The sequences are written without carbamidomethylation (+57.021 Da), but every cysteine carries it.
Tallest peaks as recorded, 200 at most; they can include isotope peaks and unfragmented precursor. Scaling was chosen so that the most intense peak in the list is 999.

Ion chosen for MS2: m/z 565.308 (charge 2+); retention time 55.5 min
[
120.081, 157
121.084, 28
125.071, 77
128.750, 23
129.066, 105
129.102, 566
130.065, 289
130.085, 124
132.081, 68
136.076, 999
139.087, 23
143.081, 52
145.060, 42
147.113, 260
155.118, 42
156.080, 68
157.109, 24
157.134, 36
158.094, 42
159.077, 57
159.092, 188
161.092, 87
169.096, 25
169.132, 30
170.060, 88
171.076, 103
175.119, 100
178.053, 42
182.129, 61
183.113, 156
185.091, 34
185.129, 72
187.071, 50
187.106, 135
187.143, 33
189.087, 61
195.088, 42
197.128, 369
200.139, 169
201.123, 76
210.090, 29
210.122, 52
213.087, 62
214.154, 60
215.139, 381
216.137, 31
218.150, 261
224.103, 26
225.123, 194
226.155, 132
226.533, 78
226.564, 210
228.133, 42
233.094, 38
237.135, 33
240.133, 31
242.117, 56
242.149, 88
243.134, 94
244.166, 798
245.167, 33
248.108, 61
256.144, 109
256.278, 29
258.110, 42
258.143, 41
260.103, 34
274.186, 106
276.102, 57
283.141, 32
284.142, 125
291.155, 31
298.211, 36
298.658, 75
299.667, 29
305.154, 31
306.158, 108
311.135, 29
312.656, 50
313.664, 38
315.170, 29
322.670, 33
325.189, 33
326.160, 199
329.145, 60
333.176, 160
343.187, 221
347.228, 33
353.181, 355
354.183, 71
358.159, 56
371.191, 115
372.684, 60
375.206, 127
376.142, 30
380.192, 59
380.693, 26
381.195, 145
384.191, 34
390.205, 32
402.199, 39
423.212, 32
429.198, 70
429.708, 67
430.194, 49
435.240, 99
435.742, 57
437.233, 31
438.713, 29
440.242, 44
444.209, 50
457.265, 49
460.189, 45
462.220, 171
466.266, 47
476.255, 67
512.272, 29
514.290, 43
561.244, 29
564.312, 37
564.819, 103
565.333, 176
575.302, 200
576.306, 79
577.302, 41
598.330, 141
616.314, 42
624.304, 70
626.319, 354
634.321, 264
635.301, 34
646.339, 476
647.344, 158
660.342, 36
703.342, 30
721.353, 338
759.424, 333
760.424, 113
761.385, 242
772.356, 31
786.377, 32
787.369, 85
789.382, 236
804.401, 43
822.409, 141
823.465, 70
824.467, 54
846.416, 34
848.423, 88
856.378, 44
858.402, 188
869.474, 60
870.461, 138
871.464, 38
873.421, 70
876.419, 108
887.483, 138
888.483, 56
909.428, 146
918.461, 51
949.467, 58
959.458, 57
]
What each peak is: 147.11 = y1 +K | 218.15 = y2 +A | 333.18 = y3 +D | 462.22 = y4 +E | 575.30 = y5 +L | 646.34 = y6 +A | 759.42 = y7 +I | 887.48 = y8 +Q | 243.13 = b2 +EL | 371.19 = b3 +Q | 129.10 = y1-H2O | 130.09 = y1-NH3 | 200.14 = y2-H2O | 201.12 = y2-NH3 | 444.21 = y4-H2O | 869.47 = y8-H2O | 870.46 = y8-NH3 | 435.24 = y8-H2O^2 | 225.12 = b2-H2O | 353.18 = b3-H2O | 466.27 = b4-H2O | 215.14 = a2 | 298.21 = int. IAL | 358.16 = int. LED | 429.20 = int. ALED | 354.18 = b3-H2O 13C | 435.74 = y8-H2O^2 13C | 576.31 = y5 13C | 647.34 = y6 13C | 760.42 = y7 13C | 871.46 = y8-NH3 13C | 888.48 = y8 13C
Ranking:
1) ELQIALEDAK (99%)
Molecular formula: C49H84N12O18 | Share of listed intensity explained: 31% | Bonds covered: 8 of 9 | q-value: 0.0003 | Organism: Fervidobacterium pennivorans | Observed mass: 1128.601 Da

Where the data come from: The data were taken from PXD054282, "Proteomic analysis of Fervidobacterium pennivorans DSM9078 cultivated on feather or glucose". Organism of origin: Fervidobacterium pennivorans DSM 9078. Sample details: strain: DSM 9078; genome: CP003260. Proteins were proteolysed with trypsin. The measurements were made on Orbitrap Exploris 480.